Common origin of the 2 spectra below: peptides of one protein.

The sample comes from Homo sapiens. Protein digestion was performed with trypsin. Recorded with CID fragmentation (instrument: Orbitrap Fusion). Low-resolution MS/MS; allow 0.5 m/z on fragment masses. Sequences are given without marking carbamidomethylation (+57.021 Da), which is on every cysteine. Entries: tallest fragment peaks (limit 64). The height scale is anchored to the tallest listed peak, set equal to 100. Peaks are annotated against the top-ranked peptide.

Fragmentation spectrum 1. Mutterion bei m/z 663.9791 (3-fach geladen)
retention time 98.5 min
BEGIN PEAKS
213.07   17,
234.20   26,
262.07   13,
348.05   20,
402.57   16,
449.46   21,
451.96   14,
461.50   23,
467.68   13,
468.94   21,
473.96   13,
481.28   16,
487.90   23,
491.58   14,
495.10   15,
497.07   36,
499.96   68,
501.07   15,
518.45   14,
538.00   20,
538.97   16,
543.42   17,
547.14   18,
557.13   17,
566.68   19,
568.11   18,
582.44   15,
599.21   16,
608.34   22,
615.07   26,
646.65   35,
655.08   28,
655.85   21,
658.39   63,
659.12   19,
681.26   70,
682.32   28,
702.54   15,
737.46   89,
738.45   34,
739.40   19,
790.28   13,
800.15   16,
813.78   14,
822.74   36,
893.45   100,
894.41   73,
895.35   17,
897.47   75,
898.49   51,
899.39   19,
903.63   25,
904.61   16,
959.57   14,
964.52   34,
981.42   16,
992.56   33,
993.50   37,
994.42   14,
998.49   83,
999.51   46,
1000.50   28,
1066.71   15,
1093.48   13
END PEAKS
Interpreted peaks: 213.07 = b2-H2O | 234.20 = y2 | 449.46 = y7(2+) | 481.28 = b4 | 487.90 = b9-H2O(2+) | 497.07 = b9(2+) | 499.96 = y8(2+) | 608.34 = y5 | 658.39 = parent-H2O(3+) | 681.26 = b6 | 682.32 = b6 M+1 | 737.46 = y6 | 738.45 = y6 M+1 | 822.74 = b14(2+) | 893.45 = b8 | 894.41 = b8 M+1 | 897.47 = y7 | 898.49 = y7 M+1 | 992.56 = b9 | 998.49 = y8 | 999.51 = y8 M+1 | 1093.48 = b10
Proposed peptides:
1. DDHLSLPDVTCENFISK (prob. 99%)

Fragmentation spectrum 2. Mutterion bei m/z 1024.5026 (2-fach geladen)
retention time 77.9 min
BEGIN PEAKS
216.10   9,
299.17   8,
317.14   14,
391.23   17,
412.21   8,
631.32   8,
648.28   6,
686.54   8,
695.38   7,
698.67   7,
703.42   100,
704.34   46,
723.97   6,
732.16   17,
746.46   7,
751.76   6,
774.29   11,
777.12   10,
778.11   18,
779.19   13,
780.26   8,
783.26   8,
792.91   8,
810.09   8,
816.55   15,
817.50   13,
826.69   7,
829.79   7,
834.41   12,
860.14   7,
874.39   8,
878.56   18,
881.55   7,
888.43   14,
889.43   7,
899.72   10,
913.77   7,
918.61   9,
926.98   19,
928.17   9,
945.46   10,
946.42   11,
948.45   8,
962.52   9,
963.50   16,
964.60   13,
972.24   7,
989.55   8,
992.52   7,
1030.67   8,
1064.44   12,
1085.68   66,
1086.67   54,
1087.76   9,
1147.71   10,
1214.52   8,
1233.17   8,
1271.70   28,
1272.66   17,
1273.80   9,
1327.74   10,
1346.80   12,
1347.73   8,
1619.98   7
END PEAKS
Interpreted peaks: 216.10 = b2 | 299.17 = b3-H2O | 317.14 = b3 | 391.23 = y3 | 412.21 = b4-H2O | 631.32 = b6-NH3 | 648.28 = b6 | 703.42 = y6 | 704.34 = y6 M+1 | 810.09 = y15(2+) | 816.55 = y7 | 834.41 = b8 | 945.46 = b9-H2O | 946.42 = b9-NH3 | 963.50 = b9 | 1085.68 = y10 | 1086.67 = y10 M+1 | 1214.52 = b12-H2O | 1271.70 = y12 | 1272.66 = y12 M+1 | 1327.74 = b13-H2O
Proposed peptides:
1. TNTIAM(+15.99)EGEPTAIPSQPFK (prob. 99%)

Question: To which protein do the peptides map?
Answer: Chromodomain-helicase-DNA-binding protein 6 (CHD6, Q8TD26).